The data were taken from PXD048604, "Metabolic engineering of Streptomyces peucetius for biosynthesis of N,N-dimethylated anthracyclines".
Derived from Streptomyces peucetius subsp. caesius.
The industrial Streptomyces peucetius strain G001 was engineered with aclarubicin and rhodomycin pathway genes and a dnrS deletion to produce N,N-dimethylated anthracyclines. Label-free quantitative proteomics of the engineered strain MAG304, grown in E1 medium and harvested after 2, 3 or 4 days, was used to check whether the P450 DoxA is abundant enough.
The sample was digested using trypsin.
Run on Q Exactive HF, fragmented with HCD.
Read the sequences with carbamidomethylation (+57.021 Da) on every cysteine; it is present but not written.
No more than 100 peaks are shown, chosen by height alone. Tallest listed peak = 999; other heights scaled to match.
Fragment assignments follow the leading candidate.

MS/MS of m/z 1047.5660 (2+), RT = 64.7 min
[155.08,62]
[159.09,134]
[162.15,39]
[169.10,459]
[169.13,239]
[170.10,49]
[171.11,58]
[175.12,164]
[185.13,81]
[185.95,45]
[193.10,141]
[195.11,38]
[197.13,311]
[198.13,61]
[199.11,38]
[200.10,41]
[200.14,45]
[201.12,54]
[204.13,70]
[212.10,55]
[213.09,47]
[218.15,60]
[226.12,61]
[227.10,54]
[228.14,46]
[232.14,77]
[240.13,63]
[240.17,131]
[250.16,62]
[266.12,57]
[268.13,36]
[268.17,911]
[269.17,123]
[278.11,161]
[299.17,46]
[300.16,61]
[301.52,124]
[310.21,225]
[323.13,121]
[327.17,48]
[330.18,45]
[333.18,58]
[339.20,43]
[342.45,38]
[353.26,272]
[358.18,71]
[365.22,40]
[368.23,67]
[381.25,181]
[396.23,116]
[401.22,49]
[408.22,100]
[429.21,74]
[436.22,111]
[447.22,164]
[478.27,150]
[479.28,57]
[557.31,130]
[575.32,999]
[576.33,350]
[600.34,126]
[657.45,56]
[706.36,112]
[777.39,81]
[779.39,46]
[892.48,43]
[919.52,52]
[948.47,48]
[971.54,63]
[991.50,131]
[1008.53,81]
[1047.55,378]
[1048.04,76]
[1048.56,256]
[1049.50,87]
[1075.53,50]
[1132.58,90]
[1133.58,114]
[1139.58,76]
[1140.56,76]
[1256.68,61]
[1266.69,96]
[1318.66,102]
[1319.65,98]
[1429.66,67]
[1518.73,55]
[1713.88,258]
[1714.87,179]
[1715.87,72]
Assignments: 218.15 y2 +AK, 478.27 y4 +PY, 575.32 y5 +P, 706.36 y6 +M, 777.39 y7 +A, 1132.58 y11, 1318.66 y12 +W, 1713.88 y16, 169.10 b2 +AP, 268.17 b3 +V, 381.25 b4 +I, 200.14 y2-H2O, 201.12 y2-NH3, 250.16 b3-H2O, 240.17 a3, 353.26 a4, 169.13 internal PV-CO, 171.11 internal VA, 185.13 internal LA, 195.11 internal PP, 197.13 internal PV, 200.10 internal AQ, 228.14 internal NL, 299.17 internal VAQ, 310.21 internal PVI, 358.18 internal PPY, 396.23 internal PVAQ, 429.21 internal PPYA, 159.09 imm W, 170.10 b2+i, 198.13 internal PV+i, 269.17 b3+i, 576.33 y5+i, 1133.58 y11+i, 1714.87 y16+i, 1715.87 y16+2i
Match: APVIPVAQWGANLAMPPYAK
Chance of being right: 99%
Mods: none; Chemical formula: C99H152N24O24S; Calculated mass: 2093.1132 Da; Precursor mass error: +2.0 ppm; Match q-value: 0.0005; Measured neutral mass: 2093.117 Da; Order not shown by the fragments: A1-P2, P5-Q8, G10-L13, P17-Y18, A19-K20